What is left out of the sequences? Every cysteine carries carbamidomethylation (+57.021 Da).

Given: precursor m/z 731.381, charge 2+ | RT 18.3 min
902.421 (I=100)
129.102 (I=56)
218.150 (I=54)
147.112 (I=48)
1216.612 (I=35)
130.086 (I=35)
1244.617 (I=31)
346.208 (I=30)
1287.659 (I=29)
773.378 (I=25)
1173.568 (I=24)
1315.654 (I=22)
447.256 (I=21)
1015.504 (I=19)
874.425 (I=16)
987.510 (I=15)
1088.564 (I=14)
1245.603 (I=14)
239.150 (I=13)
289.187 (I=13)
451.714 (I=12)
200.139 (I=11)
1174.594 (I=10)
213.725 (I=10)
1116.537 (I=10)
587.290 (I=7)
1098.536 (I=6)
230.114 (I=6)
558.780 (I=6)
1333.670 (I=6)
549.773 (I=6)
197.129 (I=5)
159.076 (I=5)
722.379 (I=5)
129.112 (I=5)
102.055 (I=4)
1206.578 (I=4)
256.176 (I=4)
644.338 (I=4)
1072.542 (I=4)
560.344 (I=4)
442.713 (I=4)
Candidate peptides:
#1 VRGETTEEITGAAK: very high
Modified residues: none
Molecular formula: C60H104N18O24
Monoisotopic mass: 1460.7471 Da
Protein: Anthranilate phosphoribosyltransferase (trpD, A0A1I7NWD1)
Order taken from the database: V1-R2, G3-T6
Peak assignments: 147.112 is y_1 +K | 218.150 is y_2 +A | 289.187 is y_3 +A | 346.208 is y_4 +G | 447.256 is y_5 +T | 560.344 is y_6 +I | 1206.578 is y_12 | 256.176 is b_2 +VR | 644.338 is b_6 | 773.378 is b_7 +E | 902.421 is b_8 +E | 451.714 is b_8²⁺ | 1015.504 is b_9 +I | 558.780 is b_10²⁺ +T | 1173.568 is b_11 +G | 587.290 is b_11²⁺ | 1244.617 is b_12 +A | 1315.654 is b_13 +A | 129.102 is y_1-H2O | 130.086 is y_1-NH3 | 200.139 is y_2-H2O | 239.150 is b_2-NH3 | 442.713 is b_8-H2O²⁺ | 1098.536 is b_10-H2O | 549.773 is b_10-H2O²⁺ | 874.425 is a_8 | 987.510 is a_9 | 1216.612 is a_12 | 1287.659 is a_13 | 722.379 is parent-H2O²⁺ | 159.076 is int(TG) | 230.114 is int(TGA) | 102.055 is E immonium | 129.112 is R immonium

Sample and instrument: The origin of the sample is Hyphomicrobium sp. MC8b. The proteins had been digested by trypsin. Recorded on Q Exactive HF.